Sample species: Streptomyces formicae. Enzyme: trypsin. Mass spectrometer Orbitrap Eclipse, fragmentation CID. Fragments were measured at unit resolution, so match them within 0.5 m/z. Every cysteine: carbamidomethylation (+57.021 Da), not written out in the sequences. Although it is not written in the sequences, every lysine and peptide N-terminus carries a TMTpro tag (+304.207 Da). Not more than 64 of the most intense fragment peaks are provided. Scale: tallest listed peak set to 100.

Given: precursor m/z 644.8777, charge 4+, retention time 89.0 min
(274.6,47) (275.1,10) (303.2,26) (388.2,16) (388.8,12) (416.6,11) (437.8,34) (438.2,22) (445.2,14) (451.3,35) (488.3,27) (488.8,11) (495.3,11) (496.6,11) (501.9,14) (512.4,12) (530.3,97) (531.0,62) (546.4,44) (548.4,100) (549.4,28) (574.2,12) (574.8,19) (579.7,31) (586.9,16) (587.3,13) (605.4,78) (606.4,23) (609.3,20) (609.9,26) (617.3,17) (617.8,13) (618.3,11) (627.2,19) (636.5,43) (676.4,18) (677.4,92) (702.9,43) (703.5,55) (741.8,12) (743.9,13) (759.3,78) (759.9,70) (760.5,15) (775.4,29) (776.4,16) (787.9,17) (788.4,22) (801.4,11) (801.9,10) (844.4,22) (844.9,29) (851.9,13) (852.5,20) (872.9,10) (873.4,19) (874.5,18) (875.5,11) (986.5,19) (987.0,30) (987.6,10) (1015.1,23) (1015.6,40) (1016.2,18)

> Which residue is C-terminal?
Residue: lysine (K).

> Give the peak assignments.
y(1) +K at 451.3; y(2) +P at 548.4; y(3) +G at 605.4; y(6)(2+) +GNI at 445.2; y(7)(2+) +L at 501.9; y(9)(2+) +LG at 586.9; y(10)(2+) +V at 636.5; y(13)(2+) +GSA at 743.9; y(14)(2+) +D at 801.4; y(15)(2+) +T at 852.5; b(4) at 676.4; b(5) +V at 775.4; b(10)(2+) at 617.8; b(12)(2+) +AV at 702.9; b(13)(2+) +L at 759.3; b(14)(2+) +G at 788.4; b(16)(2+) +LG at 872.9; b(19)(2+) +NIG at 1015.1; y(3)(2+) or b(3)(2+) at 303.2; b(2)-H2O or b(7)(2+) at 488.3; y(8)(2+) or y(2)-H2O at 530.3; b(3)-H2O or y(3)-H2O at 587.3; y(18)(2+) or b(18)(2+) at 986.5; y(2) iso1 at 549.4; y(3) iso1 at 606.4; b(5) iso1 at 776.4

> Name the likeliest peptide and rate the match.
NSVAVVTDGSAVLGLGNIGPK (confident)

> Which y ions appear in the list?
y1, y2, y3, y6, y7, y9, y10, y13, y14 and y15.